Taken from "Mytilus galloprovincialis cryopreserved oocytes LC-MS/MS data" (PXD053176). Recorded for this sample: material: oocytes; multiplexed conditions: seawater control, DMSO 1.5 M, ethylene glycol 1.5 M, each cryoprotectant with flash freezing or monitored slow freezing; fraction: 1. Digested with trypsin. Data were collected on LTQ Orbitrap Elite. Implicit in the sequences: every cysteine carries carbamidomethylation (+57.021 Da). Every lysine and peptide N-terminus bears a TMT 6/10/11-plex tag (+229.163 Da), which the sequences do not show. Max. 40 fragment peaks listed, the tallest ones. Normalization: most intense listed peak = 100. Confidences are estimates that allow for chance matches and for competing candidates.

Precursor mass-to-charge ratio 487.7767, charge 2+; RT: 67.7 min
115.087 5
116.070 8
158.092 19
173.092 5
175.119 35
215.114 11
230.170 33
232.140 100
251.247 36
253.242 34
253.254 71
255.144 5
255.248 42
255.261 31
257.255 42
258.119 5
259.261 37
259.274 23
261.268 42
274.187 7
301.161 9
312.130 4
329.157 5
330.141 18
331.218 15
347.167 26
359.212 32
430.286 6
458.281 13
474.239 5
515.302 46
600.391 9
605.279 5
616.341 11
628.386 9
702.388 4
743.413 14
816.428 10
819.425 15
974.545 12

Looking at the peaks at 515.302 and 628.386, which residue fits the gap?
Between the peaks lies a gap of 113.084, matching leucine or isoleucine (L/I), for which the residue mass is 113.084.

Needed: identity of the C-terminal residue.
Arginine, symbol R.

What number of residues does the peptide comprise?
7 amino acid residues.

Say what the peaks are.
175.119 -> y1 +R, 232.140 -> y2 +G, 347.167 -> y3 +N(deam), 616.341 -> y6 +VGI, 359.212 -> b1 +E, 458.281 -> b2 +V, 515.302 -> b3 +G, 628.386 -> b4 +I, 743.413 -> b5 +N(deam), 158.092 -> y1-NH3, 215.114 -> y2-NH3, 329.157 -> y3-H2O, 330.141 -> y3-NH3, 331.218 -> a1, 430.286 -> a2, 600.391 -> a4, 974.545 -> precursor, 230.170 -> intact tag

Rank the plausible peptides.
- EVGIN(deam)GR | almost certain